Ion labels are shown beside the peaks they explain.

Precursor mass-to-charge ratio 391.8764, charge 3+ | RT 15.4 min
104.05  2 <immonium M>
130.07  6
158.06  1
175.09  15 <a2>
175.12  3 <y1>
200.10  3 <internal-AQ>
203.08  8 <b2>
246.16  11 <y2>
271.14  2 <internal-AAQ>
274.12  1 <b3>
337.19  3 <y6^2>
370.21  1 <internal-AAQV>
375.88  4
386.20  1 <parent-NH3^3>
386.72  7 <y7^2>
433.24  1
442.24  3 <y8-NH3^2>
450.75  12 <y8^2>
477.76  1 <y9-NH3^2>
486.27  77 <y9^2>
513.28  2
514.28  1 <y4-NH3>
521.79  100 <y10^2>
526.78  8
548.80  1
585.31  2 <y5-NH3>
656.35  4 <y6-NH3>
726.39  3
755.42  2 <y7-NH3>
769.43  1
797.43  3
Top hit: MAAQVAAREAR (prob. 0.99)
Modifications: none; Formula: C47H84N18O15S; Precursor mass error: -0.9 ppm; Precursor neutral mass: 1172.607 Da

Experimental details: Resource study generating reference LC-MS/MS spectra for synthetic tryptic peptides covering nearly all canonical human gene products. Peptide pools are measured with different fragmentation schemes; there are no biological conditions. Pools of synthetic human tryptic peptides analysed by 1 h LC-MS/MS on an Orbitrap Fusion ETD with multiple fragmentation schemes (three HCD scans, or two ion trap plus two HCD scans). Recorded for this sample: run type: standard. Fragmentation was carried out by HCD. Material: synthetic peptides.